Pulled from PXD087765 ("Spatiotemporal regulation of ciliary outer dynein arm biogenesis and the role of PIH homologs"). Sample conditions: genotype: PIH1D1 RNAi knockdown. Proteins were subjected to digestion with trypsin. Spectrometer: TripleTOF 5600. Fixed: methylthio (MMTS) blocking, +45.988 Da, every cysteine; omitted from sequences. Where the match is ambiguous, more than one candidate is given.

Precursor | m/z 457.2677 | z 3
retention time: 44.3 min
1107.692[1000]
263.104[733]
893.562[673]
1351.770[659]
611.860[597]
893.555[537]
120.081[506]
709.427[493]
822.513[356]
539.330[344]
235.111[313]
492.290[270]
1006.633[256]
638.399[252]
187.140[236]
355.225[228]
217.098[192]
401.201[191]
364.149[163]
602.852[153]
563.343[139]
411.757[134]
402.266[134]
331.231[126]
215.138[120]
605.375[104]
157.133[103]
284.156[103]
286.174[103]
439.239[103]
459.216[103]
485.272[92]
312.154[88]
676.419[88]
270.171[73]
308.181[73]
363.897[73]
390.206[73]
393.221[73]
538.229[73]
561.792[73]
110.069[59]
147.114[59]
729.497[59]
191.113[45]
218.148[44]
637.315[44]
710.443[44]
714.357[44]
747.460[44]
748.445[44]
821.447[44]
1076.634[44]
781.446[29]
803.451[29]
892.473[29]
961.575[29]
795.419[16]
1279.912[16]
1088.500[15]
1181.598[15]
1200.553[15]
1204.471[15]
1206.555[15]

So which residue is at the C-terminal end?
The residue is lysine (K).

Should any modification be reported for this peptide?
The answer is no.

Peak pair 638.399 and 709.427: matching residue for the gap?
Taking the difference yields 71.028, in agreement with alanine (A), residue mass 71.037.

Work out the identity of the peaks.
147.114 (y1) | 218.148 (y2) | 331.231 (y3) | 402.266 (y4) | 539.330 (y5) | 270.171 (y5^2+) | 638.399 (y6) | 709.427 (y7) | 355.225 (y7^2+) | 822.513 (y8) | 411.757 (y8^2+) | 893.555 (y9) | 1006.633 (y10) | 1107.692 (y11) | 611.860 (y12^2+) | 263.104 (b2) | 364.149 (b3) | 602.852 (y12-H2O^2+) | 459.216 (b4-H2O) | 714.357 (b7-H2O) | 235.111 (a2) | 187.140 (int(TI-CO)) | 215.138 (int(TI)) | 286.174 (int(TIA)) | 393.221 (int(HALA)) | 401.201 (int(DTIA)) | 110.069 (imm H) | 120.081 (imm F) | 710.443 (y7 isotope)

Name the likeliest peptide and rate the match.
FDTIALAVHALAK, 99%

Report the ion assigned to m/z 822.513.
The m/z 822.513 peak is y8, meaning the last 8 residues (LAVHALAK), charge 1+.

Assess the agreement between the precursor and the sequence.
The mass error is +3.5 ppm, as the calculated m/z is 457.2661.

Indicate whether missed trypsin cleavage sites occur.
No site was missed.

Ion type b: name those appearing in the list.
b2 and b3.